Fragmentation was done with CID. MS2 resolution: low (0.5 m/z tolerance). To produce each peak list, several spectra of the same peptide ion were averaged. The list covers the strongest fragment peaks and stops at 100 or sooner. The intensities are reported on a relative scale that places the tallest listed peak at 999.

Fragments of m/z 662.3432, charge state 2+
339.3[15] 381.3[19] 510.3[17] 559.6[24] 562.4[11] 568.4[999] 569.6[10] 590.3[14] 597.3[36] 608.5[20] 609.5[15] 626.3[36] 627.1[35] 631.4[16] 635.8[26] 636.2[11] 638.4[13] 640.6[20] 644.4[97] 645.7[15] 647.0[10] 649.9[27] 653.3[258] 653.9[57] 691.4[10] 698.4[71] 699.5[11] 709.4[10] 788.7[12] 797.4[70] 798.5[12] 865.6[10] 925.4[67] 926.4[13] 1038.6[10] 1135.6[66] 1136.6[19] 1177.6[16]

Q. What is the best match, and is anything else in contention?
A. STPLQVTSEYAK
How sure: 99%
Lower-ranked matches: none close

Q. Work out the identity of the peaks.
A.
| m/z | ion |
|---|---|
| 597.3 | y5 |
| 698.4 | y6 |
| 1135.6 | y10 |
| 568.4 | y10(2+) |
| 626.3 | b6 |
| 1177.6 | b11 |
| 653.3 | precursor-18(2+) |
| 699.5 | y6 M+1 |
| 1136.6 | y10 M+1 |

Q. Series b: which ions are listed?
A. b6 and b11.

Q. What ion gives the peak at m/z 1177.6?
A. The peak at m/z 1177.6 is the ion b11, which here means the first 11 residues (STPLQVTSEYA), charge 1+.

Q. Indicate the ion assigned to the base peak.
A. You are looking at y10(2+) at m/z 568.4, which corresponds to the last 10 residues (PLQVTSEYAK), charge 2+.